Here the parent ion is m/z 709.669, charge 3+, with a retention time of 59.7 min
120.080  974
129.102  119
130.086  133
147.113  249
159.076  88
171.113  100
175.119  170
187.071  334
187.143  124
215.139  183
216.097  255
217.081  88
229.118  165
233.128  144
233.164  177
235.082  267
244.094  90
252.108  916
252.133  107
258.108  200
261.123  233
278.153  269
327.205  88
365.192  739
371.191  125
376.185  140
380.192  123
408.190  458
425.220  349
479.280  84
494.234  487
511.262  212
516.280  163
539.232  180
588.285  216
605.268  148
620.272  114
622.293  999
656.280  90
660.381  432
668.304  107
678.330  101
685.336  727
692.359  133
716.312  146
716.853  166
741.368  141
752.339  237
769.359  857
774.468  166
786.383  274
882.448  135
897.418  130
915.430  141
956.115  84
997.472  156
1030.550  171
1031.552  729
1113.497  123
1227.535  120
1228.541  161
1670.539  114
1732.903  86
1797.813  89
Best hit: NHIEQFLDTNETPYFMK [very high]
PTMs: none | Calculated monoisotopic mass: 2125.9779 Da | Species: Homo sapiens | Stretches of unproven order: N1-H2, T9-N10
Assignments:
120.080  imm. F
129.102  y1-H2O
130.086  y1-NH3
147.113  y1
216.097  TN internal
217.081  DT internal
229.118  LD internal
235.082  b2-NH3
244.094  NE internal
252.108  b2
258.108  EQ internal
261.123  y2-NH3
278.153  y2
365.192  b3
371.191  IEQ internal
376.185  FLD internal
380.192  HIE internal
408.190  y3-NH3
425.220  y3
494.234  b4
539.232  PYFM internal
588.285  y4
605.268  b5-NH3
622.293  b5
668.304  y5-NH3
685.336  y5
741.368  a6
752.339  b6-NH3
769.359  b6
786.383  y6
882.448  b7
897.418  y7-H2O
915.430  y7
997.472  b8
1113.497  y9-NH3
1227.535  y10-H2O
1228.541  y10-H2O isotope

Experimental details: The material is from Homo sapiens. Sample conditions: clinical group: histologically normal; time: adult; material: CD4+ T cells; extract: basic reversed-phase peptide fractionation; method: basic reversed-phase fractionation, LTQ Orbitrap Elite; fraction: 24. Method used for fragmentation: HCD.